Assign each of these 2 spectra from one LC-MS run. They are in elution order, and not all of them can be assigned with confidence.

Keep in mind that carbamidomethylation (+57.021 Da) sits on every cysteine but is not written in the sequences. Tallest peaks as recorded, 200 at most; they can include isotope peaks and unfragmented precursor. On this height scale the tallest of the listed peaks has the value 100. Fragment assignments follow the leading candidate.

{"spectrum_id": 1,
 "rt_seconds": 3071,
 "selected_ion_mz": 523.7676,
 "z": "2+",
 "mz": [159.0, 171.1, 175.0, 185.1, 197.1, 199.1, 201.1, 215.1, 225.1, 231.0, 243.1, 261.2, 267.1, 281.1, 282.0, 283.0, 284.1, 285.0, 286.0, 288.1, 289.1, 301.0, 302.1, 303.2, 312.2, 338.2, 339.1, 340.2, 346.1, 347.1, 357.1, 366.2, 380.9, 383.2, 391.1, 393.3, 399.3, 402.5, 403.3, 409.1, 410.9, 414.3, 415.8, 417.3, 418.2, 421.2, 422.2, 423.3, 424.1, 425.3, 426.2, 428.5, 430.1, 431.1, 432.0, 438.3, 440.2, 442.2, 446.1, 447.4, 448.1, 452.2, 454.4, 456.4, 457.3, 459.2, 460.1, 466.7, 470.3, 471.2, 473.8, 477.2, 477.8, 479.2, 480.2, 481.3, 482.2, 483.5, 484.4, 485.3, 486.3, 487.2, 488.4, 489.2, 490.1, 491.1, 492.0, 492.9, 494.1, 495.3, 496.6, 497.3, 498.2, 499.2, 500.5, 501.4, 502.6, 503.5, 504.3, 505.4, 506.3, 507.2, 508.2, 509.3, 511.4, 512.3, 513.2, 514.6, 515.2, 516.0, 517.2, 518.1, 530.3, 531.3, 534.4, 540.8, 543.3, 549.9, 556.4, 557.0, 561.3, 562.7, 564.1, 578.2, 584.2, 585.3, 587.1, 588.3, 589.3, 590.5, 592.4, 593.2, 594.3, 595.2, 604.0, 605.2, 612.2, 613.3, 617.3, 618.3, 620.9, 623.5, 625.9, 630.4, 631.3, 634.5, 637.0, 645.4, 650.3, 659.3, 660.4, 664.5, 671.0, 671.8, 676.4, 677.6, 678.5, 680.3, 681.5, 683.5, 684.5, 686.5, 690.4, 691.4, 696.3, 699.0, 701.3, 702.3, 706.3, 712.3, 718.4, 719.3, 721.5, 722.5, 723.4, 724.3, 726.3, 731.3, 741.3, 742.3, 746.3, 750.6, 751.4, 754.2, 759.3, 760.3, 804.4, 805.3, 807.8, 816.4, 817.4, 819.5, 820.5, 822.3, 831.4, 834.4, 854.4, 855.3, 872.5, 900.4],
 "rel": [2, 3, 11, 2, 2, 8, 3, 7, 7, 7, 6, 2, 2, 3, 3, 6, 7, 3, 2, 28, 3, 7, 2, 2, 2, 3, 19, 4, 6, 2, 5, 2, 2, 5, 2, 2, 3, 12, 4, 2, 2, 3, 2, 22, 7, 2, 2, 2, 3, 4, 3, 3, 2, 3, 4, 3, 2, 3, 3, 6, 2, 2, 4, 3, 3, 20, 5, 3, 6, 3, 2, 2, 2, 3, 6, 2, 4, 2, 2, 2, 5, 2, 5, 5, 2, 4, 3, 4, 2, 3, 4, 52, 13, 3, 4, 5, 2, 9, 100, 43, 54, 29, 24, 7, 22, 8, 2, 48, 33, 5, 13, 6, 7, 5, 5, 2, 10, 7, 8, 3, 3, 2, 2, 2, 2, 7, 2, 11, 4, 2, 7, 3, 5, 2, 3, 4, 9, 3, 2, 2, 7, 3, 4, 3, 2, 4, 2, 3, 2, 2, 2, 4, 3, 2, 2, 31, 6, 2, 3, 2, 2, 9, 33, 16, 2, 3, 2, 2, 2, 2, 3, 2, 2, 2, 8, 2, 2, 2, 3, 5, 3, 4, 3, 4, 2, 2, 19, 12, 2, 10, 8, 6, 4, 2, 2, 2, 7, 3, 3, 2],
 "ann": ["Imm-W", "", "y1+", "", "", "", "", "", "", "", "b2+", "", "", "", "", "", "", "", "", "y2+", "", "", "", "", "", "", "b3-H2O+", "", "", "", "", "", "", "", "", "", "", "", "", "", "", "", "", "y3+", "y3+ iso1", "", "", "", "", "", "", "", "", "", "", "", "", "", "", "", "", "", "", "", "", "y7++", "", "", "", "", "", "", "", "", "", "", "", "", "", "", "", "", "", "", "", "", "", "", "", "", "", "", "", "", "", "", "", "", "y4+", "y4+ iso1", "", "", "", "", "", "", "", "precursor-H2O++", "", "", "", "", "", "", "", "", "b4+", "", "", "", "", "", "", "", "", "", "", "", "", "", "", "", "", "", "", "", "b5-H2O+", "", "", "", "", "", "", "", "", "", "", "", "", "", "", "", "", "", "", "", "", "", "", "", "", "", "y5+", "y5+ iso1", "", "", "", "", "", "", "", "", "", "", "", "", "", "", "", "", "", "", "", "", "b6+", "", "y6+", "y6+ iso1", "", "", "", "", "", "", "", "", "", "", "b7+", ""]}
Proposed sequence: ELNWSELR (0.95)

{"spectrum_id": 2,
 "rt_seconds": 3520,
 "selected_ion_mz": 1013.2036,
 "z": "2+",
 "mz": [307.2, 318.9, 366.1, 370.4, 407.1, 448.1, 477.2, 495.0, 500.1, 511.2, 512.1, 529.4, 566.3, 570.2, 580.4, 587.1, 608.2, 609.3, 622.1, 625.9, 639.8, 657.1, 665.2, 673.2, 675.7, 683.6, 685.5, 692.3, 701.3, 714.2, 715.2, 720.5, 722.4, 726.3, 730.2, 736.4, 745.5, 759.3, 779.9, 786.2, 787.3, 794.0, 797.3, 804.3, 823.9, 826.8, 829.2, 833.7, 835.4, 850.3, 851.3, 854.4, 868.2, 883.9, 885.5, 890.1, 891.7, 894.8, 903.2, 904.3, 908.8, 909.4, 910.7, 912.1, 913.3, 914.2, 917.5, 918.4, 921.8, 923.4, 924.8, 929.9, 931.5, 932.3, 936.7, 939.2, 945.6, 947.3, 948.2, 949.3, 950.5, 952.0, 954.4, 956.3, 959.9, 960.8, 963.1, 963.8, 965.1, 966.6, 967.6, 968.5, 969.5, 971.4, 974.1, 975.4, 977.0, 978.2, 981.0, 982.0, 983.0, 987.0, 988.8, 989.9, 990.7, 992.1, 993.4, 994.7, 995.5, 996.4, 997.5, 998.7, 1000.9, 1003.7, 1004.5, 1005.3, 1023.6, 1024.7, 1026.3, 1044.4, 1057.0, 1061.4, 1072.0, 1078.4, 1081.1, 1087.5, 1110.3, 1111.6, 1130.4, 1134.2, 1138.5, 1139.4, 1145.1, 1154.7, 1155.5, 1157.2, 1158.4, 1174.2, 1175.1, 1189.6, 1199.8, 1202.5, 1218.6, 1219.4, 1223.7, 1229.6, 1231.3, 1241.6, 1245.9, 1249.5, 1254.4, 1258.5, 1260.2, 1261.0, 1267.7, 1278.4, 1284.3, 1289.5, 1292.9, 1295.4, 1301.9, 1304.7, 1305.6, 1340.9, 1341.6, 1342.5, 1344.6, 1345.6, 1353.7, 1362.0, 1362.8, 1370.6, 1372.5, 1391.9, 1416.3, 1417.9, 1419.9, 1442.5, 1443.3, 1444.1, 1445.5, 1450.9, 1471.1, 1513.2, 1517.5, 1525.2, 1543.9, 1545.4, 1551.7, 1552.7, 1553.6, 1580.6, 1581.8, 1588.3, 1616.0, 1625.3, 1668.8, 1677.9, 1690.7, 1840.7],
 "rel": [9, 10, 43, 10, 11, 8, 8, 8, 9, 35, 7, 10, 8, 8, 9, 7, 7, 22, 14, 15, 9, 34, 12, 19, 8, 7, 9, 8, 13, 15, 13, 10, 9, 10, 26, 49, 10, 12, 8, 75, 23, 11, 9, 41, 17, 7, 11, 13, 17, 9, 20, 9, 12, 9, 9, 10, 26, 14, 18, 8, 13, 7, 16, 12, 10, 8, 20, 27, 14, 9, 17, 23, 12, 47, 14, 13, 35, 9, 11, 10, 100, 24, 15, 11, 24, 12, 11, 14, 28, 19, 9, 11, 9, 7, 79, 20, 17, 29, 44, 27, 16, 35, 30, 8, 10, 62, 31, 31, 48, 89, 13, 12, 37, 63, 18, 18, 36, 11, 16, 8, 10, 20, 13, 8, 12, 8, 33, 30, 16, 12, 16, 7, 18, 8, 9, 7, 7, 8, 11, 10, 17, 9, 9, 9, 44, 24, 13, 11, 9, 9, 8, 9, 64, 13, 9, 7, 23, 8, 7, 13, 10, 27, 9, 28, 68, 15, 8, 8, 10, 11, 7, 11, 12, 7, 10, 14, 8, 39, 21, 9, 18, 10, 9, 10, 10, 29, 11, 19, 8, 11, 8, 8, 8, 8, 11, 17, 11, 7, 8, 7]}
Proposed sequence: no reliable match

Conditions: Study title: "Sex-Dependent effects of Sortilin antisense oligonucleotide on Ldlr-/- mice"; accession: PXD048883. organism=Mus musculus. The sample: material: aortic arch; genotype: Ldlr knockout; medium: high-fat diet; time: 15 weeks of treatment; treatment: control antisense oligonucleotide (ASO-CT). Cleavage enzyme: trypsin. Instrument = Orbitrap Fusion Lumos; fragmentation = CID. The fragment scans are low resolution (about ±0.5 m/z).